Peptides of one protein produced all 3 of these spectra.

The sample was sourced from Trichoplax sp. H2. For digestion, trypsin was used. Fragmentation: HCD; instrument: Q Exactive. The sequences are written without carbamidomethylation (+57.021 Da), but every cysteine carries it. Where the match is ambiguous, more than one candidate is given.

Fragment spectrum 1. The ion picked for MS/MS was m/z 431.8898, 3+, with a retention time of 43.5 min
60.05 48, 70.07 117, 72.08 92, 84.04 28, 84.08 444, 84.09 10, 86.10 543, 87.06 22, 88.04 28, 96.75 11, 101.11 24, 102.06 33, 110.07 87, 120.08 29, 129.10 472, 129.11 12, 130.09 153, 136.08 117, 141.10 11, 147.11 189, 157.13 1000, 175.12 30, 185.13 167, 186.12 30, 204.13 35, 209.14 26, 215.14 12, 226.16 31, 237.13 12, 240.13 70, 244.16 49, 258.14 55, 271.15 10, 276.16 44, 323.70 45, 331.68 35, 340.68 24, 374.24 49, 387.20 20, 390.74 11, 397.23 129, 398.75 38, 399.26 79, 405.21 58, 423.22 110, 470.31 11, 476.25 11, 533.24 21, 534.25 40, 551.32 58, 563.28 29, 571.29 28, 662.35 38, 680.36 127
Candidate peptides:
1. NRFDDSGKGLGK [99%]
Assigned peaks: immonium S = 60.05, immonium K-NH3 = 84.08, immonium L/I = 86.10, a1 = 87.06, immonium D = 88.04, immonium K = 101.11, immonium F = 120.08, y1-H2O = 129.10, immonium R = 129.11, y1-NH3 = 130.09, y1 = 147.11, y2-H2O = 186.12, y2 = 204.13, b2 = 271.15, y7++ = 323.70, y4 = 374.24, b4 = 533.24

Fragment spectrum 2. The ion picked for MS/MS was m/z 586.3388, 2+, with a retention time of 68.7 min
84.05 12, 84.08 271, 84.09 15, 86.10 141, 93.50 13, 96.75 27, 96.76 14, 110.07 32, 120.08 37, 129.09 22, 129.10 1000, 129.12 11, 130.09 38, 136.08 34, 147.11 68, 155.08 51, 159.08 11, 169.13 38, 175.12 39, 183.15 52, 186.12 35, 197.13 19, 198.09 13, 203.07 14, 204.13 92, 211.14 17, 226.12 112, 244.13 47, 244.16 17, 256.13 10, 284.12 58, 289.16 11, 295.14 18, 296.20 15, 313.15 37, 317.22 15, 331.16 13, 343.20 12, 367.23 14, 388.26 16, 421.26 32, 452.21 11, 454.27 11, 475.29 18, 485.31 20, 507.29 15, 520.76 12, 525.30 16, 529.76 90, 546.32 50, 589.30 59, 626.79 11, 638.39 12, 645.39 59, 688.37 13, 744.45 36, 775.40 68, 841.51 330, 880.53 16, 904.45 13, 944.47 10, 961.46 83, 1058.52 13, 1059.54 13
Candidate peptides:
1. SDKPVVASALGK [99%]
Assigned peaks: immonium K-NH3 = 84.08, immonium L/I = 86.10, y1-H2O = 129.10, y1-NH3 = 130.09, y1 = 147.11, y2-H2O = 186.12, b2 = 203.07, y2 = 204.13, internal PVV = 296.20, b3-H2O = 313.15, y3 = 317.22, b3 = 331.16, internal ASAL = 343.20, internal PVVA = 367.23, y4 = 388.26, y9++ = 421.26, internal PVVAS = 454.27, y5 = 475.29, y10++ = 485.31, internal PVVASA = 525.30, y6 = 546.32, y7 = 645.39, y9 = 841.51
Probable second peptide in the scan: LPGESVTQANR, charge 2, m/z 586.30; its peaks: y1 = 175.12, b2 = 211.14, y2 = 289.16, y5 = 589.30, y6 = 688.37, y7 = 775.40, y8 = 904.45, y10 = 1058.52

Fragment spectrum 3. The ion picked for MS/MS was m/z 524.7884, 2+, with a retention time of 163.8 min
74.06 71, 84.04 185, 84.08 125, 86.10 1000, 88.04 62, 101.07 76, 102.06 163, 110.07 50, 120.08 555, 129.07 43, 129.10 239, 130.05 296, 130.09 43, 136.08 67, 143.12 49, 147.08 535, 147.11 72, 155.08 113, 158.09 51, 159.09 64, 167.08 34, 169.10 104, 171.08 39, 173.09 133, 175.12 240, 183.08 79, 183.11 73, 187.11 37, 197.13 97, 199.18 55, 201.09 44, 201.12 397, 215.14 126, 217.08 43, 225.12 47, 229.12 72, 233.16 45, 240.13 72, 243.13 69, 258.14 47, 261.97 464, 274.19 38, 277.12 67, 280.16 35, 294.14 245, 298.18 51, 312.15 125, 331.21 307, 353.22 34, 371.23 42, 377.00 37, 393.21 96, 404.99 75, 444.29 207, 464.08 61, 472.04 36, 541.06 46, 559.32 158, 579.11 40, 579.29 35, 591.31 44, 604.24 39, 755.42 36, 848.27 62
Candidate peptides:
1. EKLSPSLFQ [98%]
Assigned peaks: immonium E-H2O = 84.04, immonium K-NH3 = 84.08, immonium L/I = 86.10, immonium Q = 101.07, a1 = 102.06, immonium F = 120.08, y1-H2O = 129.07, y1-NH3 = 130.05, y1 = 147.08, b2-H2O = 240.13, b2 = 258.14, y2-NH3 = 277.12, internal LSP-H2O = 280.16, y2 = 294.14, internal LSP = 298.18, b3-H2O = 353.22, b3 = 371.23, y5 = 591.31, b7 = 755.42

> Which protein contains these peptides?
Doublecortin domain-containing protein (TRIADDRAFT_54943, B3RTF1, Trichoplax adhaerens).

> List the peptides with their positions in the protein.
NRFDDSGKGLGK (25-36), SDKPVVASALGK (66-77), EKLSPSLFQ (170-178).

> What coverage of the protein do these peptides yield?
Together they cover 33 out of 178 residues (19%).